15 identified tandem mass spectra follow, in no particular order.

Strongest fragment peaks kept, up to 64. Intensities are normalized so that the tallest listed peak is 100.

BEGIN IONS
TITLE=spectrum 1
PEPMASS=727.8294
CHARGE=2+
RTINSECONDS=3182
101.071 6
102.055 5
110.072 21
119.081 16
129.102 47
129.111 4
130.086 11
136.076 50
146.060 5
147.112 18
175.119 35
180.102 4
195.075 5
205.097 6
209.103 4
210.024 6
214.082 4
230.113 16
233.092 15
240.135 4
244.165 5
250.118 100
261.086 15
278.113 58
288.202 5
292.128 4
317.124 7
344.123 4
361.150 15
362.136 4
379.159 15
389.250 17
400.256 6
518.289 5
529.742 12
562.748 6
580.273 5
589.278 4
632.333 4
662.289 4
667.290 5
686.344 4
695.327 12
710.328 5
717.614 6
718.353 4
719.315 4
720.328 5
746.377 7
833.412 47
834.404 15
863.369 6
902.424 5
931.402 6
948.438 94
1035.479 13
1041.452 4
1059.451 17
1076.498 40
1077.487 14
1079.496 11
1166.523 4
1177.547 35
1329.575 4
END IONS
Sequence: NYTQN[+0.9840]SNNETLR, very high
Molecular formula: C58H91N19O25
Source protein: SRSF protein kinase 1 (SRPK1, Q96SB4)
Protein positions: 364-375
Matched peaks: 101.071 imm. Q | 102.055 imm. E | 136.076 imm. Y | 175.119 y1 | 230.113 internal-TQ | 250.118 a2 | 261.086 b2-NH3 | 278.113 b2 | 288.202 y2 | 361.150 b3-H2O | 362.136 b3-NH3 | 379.159 b3 | 389.250 y3 | 518.289 y4 | 529.742 y9-H2O^2 | 580.273 y10-H2O^2 | 589.278 y10^2 | 632.333 y5 | 662.289 y11-NH3^2 | 719.315 precursor-NH3^2 | 746.377 y6 | 833.412 y7 | 931.402 y8-NH3 | 948.438 y8 | 1076.498 y9 | 1177.547 y10

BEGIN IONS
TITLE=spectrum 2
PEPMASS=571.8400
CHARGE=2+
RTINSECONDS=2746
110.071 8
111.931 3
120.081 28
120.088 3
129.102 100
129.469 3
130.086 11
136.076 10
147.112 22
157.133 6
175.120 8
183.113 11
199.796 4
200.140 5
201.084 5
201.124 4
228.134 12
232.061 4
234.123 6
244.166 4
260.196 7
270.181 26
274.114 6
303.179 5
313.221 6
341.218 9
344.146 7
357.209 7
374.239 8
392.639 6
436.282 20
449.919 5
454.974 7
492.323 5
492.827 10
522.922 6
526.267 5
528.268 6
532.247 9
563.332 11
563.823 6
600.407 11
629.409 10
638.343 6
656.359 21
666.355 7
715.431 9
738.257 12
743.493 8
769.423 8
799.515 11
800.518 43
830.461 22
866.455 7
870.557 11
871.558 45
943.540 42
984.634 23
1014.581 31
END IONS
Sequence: KALDDILNLK, high
Molecular formula: C51H91N13O16
Source protein: Inhibitor of nuclear factor kappa-B kinase subunit beta (IKBKB, O14920)
Protein positions: 301-310
Matched peaks: 129.102 y1-H2O | 130.086 y1-NH3 | 147.112 y1 | 183.113 b2-NH3 | 200.140 b2 | 260.196 y2 | 313.221 b3 | 341.218 internal-ILN | 344.146 internal-LDD | 357.209 y3-NH3 | 374.239 y3 | 563.332 precursor-NH3^2 | 600.407 y5 | 638.343 b6-H2O | 656.359 b6 | 715.431 y6 | 830.461 y7 | 866.455 b8-NH3 | 943.540 y8 | 1014.581 y9

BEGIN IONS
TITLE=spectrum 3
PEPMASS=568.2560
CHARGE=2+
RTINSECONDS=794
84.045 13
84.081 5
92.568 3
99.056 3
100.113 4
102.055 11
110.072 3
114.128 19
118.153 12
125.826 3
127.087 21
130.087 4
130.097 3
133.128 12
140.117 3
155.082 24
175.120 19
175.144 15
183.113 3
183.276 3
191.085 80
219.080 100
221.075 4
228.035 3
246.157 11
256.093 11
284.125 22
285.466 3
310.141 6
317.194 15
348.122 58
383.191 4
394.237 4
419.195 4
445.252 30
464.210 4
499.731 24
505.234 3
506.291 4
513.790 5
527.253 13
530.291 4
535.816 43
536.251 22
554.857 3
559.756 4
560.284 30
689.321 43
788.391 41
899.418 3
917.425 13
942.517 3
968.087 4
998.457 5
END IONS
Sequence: M[+15.9949]AEVEDQAAR, very high
Molecular formula: C44H74N14O19S
Source protein: ATP-dependent RNA helicase DDX42 (DDX42, Q86XP3)
Protein positions: 120-129
Matched peaks: 84.045 imm. E-H2O | 102.055 imm. E | 155.082 b2-CH4SO | 175.120 y1 | 191.085 a2 | 219.080 b2 | 246.157 y2 | 284.125 b3-CH4SO | 317.194 y3 | 348.122 b3 | 383.191 b4-CH4SO | 445.252 y4 | 560.284 y5 | 689.321 y6 | 788.391 y7 | 899.418 y8-H2O | 917.425 y8

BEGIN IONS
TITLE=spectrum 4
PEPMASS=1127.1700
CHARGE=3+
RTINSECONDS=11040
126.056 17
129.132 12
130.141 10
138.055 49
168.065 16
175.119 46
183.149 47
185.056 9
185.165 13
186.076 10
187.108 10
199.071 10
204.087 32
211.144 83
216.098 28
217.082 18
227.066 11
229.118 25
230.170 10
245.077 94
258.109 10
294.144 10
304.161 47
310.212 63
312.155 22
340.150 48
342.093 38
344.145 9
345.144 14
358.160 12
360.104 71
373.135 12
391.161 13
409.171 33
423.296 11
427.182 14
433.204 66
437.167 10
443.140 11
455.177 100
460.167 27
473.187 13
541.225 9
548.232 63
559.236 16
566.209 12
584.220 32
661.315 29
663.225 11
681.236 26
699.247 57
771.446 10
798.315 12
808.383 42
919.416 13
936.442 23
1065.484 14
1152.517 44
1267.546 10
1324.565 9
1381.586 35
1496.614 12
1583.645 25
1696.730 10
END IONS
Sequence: Q[+0.9840]DLDEDVSQEDVPLVISDGGDSEQFIDEER, very high
Molecular formula: C140H215N35O62
Source protein: Salivary acidic proline-rich phosphoprotein 1/2 (PRH1, P02810)
Protein positions: 17-46
Matched peaks: 175.119 y1 | 183.149 internal-PL-CO | 187.108 internal-VS | 211.144 internal-PL | 216.098 internal-SQ | 217.082 a2 | 227.066 b2-H2O | 229.118 internal-DL | 245.077 b2 | 258.109 internal-QE | 304.161 y2 | 310.212 internal-VPL | 312.155 internal-DVP | 340.150 b3-H2O | 342.093 internal-DED-H2O | 344.145 internal-DLD | 358.160 b3 | 360.104 internal-DED | 373.135 internal-QED | 423.296 internal-PLVI | 433.204 y3 | 455.177 b4-H2O | 460.167 internal-SQED | 473.187 b4 | 548.232 y4 | 584.220 b5-H2O | 661.315 y5 | 699.247 b6-H2O | 798.315 b7-H2O | 808.383 y6 | 919.416 y7-NH3 | 936.442 y7 | 1065.484 y8 | 1152.517 y9 | 1267.546 y10 | 1324.565 y11 | 1381.586 y12 | 1496.614 y13 | 1583.645 y14 | 1696.730 y15

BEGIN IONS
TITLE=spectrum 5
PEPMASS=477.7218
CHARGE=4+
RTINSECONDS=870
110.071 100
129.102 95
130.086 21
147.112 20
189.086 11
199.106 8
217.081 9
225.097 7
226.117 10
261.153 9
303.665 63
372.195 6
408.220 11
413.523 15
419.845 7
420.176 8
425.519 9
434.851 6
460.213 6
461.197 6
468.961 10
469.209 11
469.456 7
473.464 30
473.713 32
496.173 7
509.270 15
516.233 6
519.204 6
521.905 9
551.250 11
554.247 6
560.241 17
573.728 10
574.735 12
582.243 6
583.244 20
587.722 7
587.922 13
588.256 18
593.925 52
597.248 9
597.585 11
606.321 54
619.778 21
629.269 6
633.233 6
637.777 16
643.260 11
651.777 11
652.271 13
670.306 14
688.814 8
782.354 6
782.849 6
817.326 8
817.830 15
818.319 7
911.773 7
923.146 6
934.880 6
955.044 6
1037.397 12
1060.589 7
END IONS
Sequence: KTDTSHHDQDHPTFNK, very high
Molecular formula: C80H118N26O29
Source protein: Alpha-1-antitrypsin (SERPINA1, P01009)
Protein positions: 34-49
Matched peaks: 110.071 imm. H | 129.102 y1-H2O | 130.086 y1-NH3 | 147.112 y1 | 189.086 internal-TS | 199.106 internal-PT | 217.081 internal-TD | 225.097 internal-SH | 261.153 y2 | 303.665 y5^2 | 372.195 y6^2 | 408.220 y3 | 413.523 y10^3 | 434.851 b11^3 | 473.464 precursor-NH3^4 | 473.713 precursor-NH3^4+i | 496.173 internal-HDQD | 509.270 y4 | 516.233 b5-NH3 | 521.905 y13^3 | 551.250 y9^2 | 560.241 y14^3 | 574.735 b10-NH3^2 | 583.244 b10^2 | 587.922 b15^3 | 588.256 b15^3+i | 593.925 y15^3 | 606.321 y5 | 619.778 y10^2 | 643.260 b11-NH3^2 | 651.777 b11^2 | 670.306 b6 | 782.354 y13^2 | 782.849 y13^2+i

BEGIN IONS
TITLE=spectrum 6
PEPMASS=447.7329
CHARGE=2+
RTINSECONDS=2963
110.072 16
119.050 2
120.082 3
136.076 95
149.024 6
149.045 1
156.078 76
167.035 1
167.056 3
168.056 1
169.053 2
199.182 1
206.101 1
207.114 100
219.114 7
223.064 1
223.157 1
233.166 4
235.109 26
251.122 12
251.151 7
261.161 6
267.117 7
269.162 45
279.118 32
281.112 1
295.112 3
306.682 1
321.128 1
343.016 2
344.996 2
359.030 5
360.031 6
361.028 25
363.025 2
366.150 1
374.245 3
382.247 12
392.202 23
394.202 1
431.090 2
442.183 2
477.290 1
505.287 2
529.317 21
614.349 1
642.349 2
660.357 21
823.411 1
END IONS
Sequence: AYMFILH, very high
Molecular formula: C44H63N9O9S
Source protein: Kelch-like protein 10 (KLHL10, Q6JEL2)
Protein positions: 160-166
Matched peaks: 110.072 imm. H | 120.082 imm. F | 136.076 imm. Y | 156.078 y1 | 207.114 a2 | 233.166 internal-FI-CO | 235.109 b2 | 251.122 internal-MF-CO | 251.151 y2-H2O | 261.161 internal-FI | 267.117 internal-YM-CO | 269.162 y2 | 279.118 internal-MF | 295.112 internal-YM | 366.150 b3 | 374.245 internal-FIL | 382.247 y3 | 392.202 internal-MFI | 442.183 internal-YMF | 505.287 internal-MFIL | 529.317 y4 | 660.357 y5

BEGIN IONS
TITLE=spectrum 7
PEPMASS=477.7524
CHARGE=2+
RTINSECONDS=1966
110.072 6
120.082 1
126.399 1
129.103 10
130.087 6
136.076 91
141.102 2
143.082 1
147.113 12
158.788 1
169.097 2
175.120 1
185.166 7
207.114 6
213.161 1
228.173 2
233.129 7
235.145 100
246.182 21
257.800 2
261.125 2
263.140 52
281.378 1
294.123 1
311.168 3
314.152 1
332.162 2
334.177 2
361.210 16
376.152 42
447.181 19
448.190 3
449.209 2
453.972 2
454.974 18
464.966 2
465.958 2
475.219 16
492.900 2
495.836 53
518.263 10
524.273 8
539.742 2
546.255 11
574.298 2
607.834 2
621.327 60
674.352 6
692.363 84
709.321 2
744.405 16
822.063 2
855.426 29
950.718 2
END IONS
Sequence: VYAPYDVK, very high
Molecular formula: C46H67N9O13
Source protein: Neural cell adhesion molecule L1-like protein (CHL1, O00533)
Protein positions: 777-784
Matched peaks: 129.103 y1-H2O | 130.087 y1-NH3 | 136.076 imm. Y | 141.102 internal-AP-CO | 147.113 y1 | 169.097 internal-AP | 228.173 y2-H2O | 233.129 internal-PY-CO | 235.145 a2 | 246.182 y2 | 261.125 internal-PY | 263.140 b2 | 311.168 y5^2 | 332.162 internal-YAP | 334.177 b3 | 361.210 y3 | 376.152 internal-PYD | 475.219 internal-PYDV | 524.273 y4 | 621.327 y5 | 674.352 y6-H2O | 692.363 y6 | 709.321 b6 | 855.426 y7

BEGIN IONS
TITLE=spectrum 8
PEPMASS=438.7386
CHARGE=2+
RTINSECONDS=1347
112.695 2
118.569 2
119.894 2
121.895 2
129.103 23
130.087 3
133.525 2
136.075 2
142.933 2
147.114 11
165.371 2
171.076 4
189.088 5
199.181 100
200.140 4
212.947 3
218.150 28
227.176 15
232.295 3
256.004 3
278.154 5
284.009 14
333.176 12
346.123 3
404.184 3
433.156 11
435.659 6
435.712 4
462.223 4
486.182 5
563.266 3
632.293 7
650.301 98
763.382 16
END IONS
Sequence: IISTEDAK, very high
Molecular formula: C37H65N9O15
Source protein: Splicing factor C9orf78 (C9orf78, Q9NZ63)
Protein positions: 187-194
Matched peaks: 129.103 y1-H2O | 130.087 y1-NH3 | 147.114 y1 | 171.076 internal-ST-H2O | 189.088 internal-ST | 199.181 a2 | 200.140 y2-H2O | 218.150 y2 | 227.176 b2 | 333.176 y3 | 346.123 internal-TED | 433.156 internal-STED | 462.223 y4 | 563.266 y5 | 632.293 y6-H2O | 650.301 y6 | 763.382 y7

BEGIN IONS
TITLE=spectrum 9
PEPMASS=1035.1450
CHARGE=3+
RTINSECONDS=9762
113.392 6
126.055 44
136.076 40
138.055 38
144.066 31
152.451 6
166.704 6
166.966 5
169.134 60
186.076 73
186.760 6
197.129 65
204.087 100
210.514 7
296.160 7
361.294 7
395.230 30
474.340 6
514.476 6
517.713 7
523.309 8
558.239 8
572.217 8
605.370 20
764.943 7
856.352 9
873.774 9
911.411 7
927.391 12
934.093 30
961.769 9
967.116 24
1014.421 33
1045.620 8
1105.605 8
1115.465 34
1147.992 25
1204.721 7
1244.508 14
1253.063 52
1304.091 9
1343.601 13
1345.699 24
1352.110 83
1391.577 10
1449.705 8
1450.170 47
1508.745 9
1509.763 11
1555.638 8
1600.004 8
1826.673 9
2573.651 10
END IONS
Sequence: [+43.0058]-M[+15.9949]IPPTPLPTNDVDVYFETSADDNEHAR, high
Molecular formula: C133H199N35O49S
Source protein: Amyloid beta precursor like protein 2 (APLP2, Q06481)
Protein positions: 363-389
Matched peaks: 136.076 imm. Y | 296.160 internal-PPT | 558.239 y10^2 | 856.352 y7 | 927.391 y8 | 934.093 y25^3 | 1014.421 y9 | 1115.465 y10 | 1147.992 y20^2 | 1244.508 y11 | 1253.063 y22^2 | 1343.601 y24-NH3^2 | 1352.110 y24^2 | 1391.577 y12

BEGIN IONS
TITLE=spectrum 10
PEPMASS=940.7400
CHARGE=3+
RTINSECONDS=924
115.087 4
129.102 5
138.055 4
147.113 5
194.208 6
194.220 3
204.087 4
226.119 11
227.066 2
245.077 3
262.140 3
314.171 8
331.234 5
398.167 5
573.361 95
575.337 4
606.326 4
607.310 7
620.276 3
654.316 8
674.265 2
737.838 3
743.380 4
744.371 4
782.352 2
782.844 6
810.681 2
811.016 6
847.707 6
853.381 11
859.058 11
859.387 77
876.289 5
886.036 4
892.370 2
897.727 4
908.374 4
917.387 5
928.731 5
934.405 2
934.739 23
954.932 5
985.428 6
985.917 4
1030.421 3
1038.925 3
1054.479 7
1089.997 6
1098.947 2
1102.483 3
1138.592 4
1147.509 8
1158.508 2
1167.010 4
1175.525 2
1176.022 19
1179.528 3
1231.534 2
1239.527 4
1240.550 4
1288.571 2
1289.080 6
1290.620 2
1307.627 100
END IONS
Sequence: EDPQGDAAQKTDTSHHDQDHPTFN[+0.9840]K, very high
Molecular formula: C116H170N36O47
Source protein: Alpha-1-antitrypsin (SERPINA1, P01009)
Protein positions: 25-49
Matched peaks: 129.102 y1-H2O | 147.113 y1 | 227.066 b2-H2O | 245.077 b2 | 262.140 y2 | 398.167 internal-DPQG | 607.310 y5 | 620.276 y10^2 | 744.371 y6 | 782.844 y13^2 | 859.387 y7 | 897.727 y24^3 | 908.374 b17-H2O^2 | 917.387 b17^2 | 934.739 precursor-H2O^3 | 954.932 y16^2 | 1030.421 b19-NH3^2 | 1038.925 b19^2 | 1054.479 y18^2 | 1089.997 y19^2 | 1098.947 b20-NH3^2 | 1102.483 y9 | 1147.509 y20^2 | 1167.010 y21-H2O^2 | 1176.022 y21^2 | 1231.534 y22-NH3^2 | 1239.527 y10 | 1288.571 y23^2

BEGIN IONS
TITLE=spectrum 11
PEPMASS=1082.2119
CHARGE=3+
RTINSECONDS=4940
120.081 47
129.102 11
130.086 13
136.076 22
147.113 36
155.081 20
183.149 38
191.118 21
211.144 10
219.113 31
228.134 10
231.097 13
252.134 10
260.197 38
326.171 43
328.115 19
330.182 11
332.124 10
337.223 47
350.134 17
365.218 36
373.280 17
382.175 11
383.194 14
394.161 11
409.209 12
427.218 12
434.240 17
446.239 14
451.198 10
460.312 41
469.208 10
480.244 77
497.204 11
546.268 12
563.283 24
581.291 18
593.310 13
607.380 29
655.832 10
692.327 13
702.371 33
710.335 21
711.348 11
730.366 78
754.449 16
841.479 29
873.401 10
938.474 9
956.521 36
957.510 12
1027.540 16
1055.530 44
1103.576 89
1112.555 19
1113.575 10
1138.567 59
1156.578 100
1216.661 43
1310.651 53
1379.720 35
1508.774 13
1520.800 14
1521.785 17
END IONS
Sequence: FAVQFHPEVTPGPIDTEYLFDSFFSLIK, very high
Molecular formula: C157H222N32O43
Source protein: Carbamoyl-phosphate synthase [ammonia], mitochondrial (CPS1, P31327)
Protein positions: 372-399
Matched peaks: 120.081 imm. F | 129.102 y1-H2O | 130.086 y1-NH3 | 136.076 imm. Y | 147.113 y1 | 155.081 internal-PG | 183.149 internal-PI-CO | 191.118 a2 | 211.144 internal-PI | 219.113 b2 | 228.134 internal-VQ | 231.097 internal-TE | 252.134 internal-PGP | 260.197 y2 | 326.171 internal-PEV | 332.124 internal-FDS-H2O | 350.134 internal-FDS | 365.218 internal-PGPI | 373.280 y3 | 382.175 internal-SFF | 383.194 internal-GPID | 394.161 internal-TEY | 427.218 internal-PEVT | 446.239 b4 | 460.312 y4 | 469.208 internal-SFFS | 480.244 internal-PGPID | 497.204 internal-FDSF | 581.291 internal-PEVTPG | 593.310 b5 | 607.380 y5 | 655.832 b12^2 | 702.371 a6 | 730.366 b6 | 754.449 y6 | 841.479 y7 | 1027.540 a9 | 1055.530 b9 | 1103.576 y9 | 1138.567 b10-H2O | 1156.578 b10 | 1216.661 y10 | 1310.651 b12 | 1379.720 y11 | 1508.774 y12 | 1520.800 b14

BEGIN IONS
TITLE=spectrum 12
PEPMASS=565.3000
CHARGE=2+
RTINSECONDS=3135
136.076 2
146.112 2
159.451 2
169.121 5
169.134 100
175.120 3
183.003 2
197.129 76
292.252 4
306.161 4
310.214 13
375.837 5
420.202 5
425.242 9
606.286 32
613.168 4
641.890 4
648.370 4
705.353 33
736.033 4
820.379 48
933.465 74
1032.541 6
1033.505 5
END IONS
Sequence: PVLDVWNMR, high
Molecular formula: C51H80N14O13S
Source protein: NADH dehydrogenase [ubiquinone] 1 beta subcomplex subunit 11, mitochondrial (NDUFB11, Q9NX14)
Protein positions: 80-88
Matched peaks: 169.134 a2 | 175.120 y1 | 197.129 b2 | 306.161 y2 | 310.214 b3 | 420.202 y3 | 425.242 b4 | 606.286 y4 | 705.353 y5 | 820.379 y6 | 933.465 y7 | 1032.541 y8

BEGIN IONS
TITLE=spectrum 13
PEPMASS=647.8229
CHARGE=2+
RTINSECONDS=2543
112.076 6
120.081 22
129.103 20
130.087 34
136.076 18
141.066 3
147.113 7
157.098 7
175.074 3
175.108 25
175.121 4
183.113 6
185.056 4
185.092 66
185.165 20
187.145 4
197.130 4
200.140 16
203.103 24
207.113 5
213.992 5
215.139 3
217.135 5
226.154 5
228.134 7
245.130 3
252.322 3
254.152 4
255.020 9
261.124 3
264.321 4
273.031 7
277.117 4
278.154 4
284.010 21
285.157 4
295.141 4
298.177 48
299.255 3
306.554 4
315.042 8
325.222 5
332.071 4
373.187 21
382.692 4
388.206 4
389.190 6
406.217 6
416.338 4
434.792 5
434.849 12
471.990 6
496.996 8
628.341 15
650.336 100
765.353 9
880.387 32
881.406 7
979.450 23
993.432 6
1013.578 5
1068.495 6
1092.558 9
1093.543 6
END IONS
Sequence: TTLVDDPFQMK, very high
Molecular formula: C57H91N13O19S
Source protein: Splicing factor C9orf78 (C9orf78, Q9NZ63)
Protein positions: 62-72
Matched peaks: 120.081 imm. F | 129.103 y1-H2O | 130.087 y1-NH3 | 147.113 y1 | 175.108 a2 | 185.092 b2-H2O | 187.145 internal-TL-CO | 197.130 internal-TL-H2O | 203.103 b2 | 215.139 internal-TL | 217.135 internal-PF-CO | 245.130 internal-PF | 261.124 y2-NH3 | 278.154 y2 | 298.177 b3-H2O | 373.187 internal-PFQ | 388.206 y3-H2O | 389.190 y3-NH3 | 406.217 y3 | 650.336 y5 | 765.353 y6 | 880.387 y7 | 979.450 y8

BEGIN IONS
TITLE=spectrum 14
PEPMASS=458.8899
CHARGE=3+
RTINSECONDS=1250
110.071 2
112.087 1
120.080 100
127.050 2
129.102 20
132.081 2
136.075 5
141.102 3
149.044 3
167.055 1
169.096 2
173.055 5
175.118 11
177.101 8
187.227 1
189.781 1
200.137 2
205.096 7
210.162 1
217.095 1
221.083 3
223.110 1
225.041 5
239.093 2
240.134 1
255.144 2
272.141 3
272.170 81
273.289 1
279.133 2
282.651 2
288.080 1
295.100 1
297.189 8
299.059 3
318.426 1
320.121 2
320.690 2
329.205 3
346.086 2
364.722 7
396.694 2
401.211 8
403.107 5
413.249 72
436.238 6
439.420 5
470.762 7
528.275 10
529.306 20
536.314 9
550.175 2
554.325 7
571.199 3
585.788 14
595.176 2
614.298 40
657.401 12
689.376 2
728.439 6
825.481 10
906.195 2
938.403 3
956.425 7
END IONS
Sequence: FGDDDPAKKEPR, very high
Molecular formula: C59H91N17O21
Source protein: Secernin-1 (SCRN1, Q12765)
Protein positions: 325-336
Matched peaks: 112.087 imm. R-NH3 | 120.080 imm. F | 141.102 internal-PA-CO | 169.096 internal-PA | 173.055 internal-GD | 175.118 y1 | 177.101 a2 | 200.137 internal-AK | 205.096 b2 | 255.144 y2-NH3 | 272.170 y2 | 288.080 internal-GDD | 297.189 internal-PAK | 320.121 b3 | 320.690 y5-NH3^2 | 329.205 y5^2 | 346.086 internal-DDD | 364.722 y6^2 | 401.211 y3 | 403.107 internal-GDDD | 413.249 y7^2 | 470.762 y8^2 | 528.275 y9^2 | 529.306 y4 | 550.175 b5 | 554.325 internal-PAKKE | 585.788 y10^2 | 614.298 y11^2 | 657.401 y5 | 728.439 y6

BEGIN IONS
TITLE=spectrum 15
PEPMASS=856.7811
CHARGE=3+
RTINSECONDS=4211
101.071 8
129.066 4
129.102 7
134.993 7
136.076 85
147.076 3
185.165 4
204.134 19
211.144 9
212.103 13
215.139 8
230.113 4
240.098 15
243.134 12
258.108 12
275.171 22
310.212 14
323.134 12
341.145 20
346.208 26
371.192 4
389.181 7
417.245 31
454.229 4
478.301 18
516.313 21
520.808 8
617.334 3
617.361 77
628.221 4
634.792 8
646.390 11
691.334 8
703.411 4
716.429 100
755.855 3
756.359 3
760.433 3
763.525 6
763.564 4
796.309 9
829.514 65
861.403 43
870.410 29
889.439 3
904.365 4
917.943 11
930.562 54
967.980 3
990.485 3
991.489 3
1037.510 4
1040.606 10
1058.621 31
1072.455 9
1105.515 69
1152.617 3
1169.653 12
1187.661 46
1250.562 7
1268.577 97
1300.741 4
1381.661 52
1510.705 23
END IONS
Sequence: IPVPAPAGGDDDYIEQTLVTVAAAGK, high
Molecular formula: C114H182N28O39
Source protein: Transcriptional repressor protein YY1 (YY1, P25490)
Protein positions: 133-158
Matched peaks: 101.071 imm. Q | 129.066 internal-AG | 129.102 y1-H2O | 136.076 imm. Y | 204.134 y2 | 211.144 b2 | 212.103 internal-QT-H2O | 215.139 internal-TL | 230.113 internal-QT | 240.098 internal-EQ-H2O | 243.134 internal-IE | 258.108 internal-EQ | 275.171 y3 | 310.212 b3 | 346.208 y4 | 371.192 internal-IEQ | 417.245 y5 | 478.301 b5 | 516.313 y6 | 520.808 y11-H2O^2 | 617.361 y7 | 646.390 b7 | 703.411 b8 | 716.429 y8 | 760.433 b9 | 829.514 y9 | 930.562 y10 | 990.485 b11 | 991.489 b11+i | 1037.510 y21-NH3^2 | 1040.606 y11-H2O | 1058.621 y11 | 1105.515 b12 | 1169.653 y12-H2O | 1187.661 y12 | 1250.562 b13-H2O | 1268.577 b13 | 1300.741 y13 | 1381.661 b14 | 1510.705 b15

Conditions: Source species: Homo sapiens. How were the ions fragmented? By HCD.